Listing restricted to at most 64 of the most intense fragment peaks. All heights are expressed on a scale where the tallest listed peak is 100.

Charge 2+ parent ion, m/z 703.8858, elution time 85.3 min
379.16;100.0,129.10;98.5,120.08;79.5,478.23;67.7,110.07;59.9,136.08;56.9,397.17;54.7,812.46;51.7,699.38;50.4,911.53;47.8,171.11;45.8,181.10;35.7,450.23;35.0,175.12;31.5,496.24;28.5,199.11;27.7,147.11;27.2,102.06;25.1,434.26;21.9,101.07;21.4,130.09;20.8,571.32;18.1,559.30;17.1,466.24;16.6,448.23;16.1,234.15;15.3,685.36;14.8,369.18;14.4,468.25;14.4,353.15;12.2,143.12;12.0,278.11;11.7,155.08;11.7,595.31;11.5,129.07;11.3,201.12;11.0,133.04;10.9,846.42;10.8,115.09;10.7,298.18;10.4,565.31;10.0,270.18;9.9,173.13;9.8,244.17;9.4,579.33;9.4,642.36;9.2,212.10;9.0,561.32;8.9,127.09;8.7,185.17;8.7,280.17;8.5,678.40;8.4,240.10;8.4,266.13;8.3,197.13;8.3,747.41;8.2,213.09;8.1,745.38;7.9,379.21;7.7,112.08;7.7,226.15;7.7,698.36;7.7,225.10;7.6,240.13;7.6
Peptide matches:
1. (-17.03)-QSPTVVLGAHSLSK (very strong, 99%)
Mods: cyclisation to pyroglutamate on the N-terminus | Monoisotopic mass: 1405.7565 Da | Matched intensity: 66% | Bond coverage: 9 of 13
Fragment annotation:
379.16;100.0 b4-H2O+,129.10;98.5 y1-H2O+,120.08;79.5 unknown,478.23;67.7 b5-H2O+,110.07;59.9 immonium H,136.08;56.9 unknown,397.17;54.7 b4+,812.46;51.7 y8+,699.38;50.4 y7+,911.53;47.8 y9+,171.11;45.8 internal LG,181.10;35.7 internal PT-H2O,450.23;35.0 unknown,175.12;31.5 unknown,496.24;28.5 b5+,199.11;27.7 internal PT,147.11;27.2 y1+,102.06;25.1 unknown,434.26;21.9 y4+,101.07;21.4 immonium Q,130.09;20.8 y1-NH3+,571.32;18.1 y5+,559.30;17.1 unknown,466.24;16.6 unknown,448.23;16.1 unknown,234.15;15.3 y2+,685.36;14.8 unknown,369.18;14.4 a4+,468.25;14.4 a5+,353.15;12.2 unknown,143.12;12.0 internal LG-CO,278.11;11.7 b3-H2O+,155.08;11.7 unknown,595.31;11.5 b6+,129.07;11.3 internal GA,201.12;11.0 internal TV,133.04;10.9 unknown,846.42;10.8 unknown,115.09;10.7 unknown,298.18;10.4 internal PTV,565.31;10.0 unknown,270.18;9.9 internal VLG,173.13;9.8 internal TV-CO,244.17;9.4 unknown,579.33;9.4 unknown,642.36;9.2 y6+,212.10;9.0 unknown,561.32;8.9 unknown,127.09;8.7 unknown,185.17;8.7 unknown,280.17;8.5 internal PTV-H2O,678.40;8.4 unknown,240.10;8.4 unknown,266.13;8.3 internal GAH,197.13;8.3 unknown,747.41;8.2 b8-H2O+,213.09;8.1 unknown,745.38;7.9 unknown,379.21;7.7 internal LGAH,112.08;7.7 unknown,226.15;7.7 unknown,698.36;7.7 unknown,225.10;7.6 internal HS,240.13;7.6 unknown

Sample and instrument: The sample under study is from Homo sapiens. Conditions of this sample: material: peripheral blood mononuclear cells; treatment: inflammatory stimulation; extract: nuclear proteins; method: Q Exactive LC-MS/MS. The experiment used HCD for fragmentation.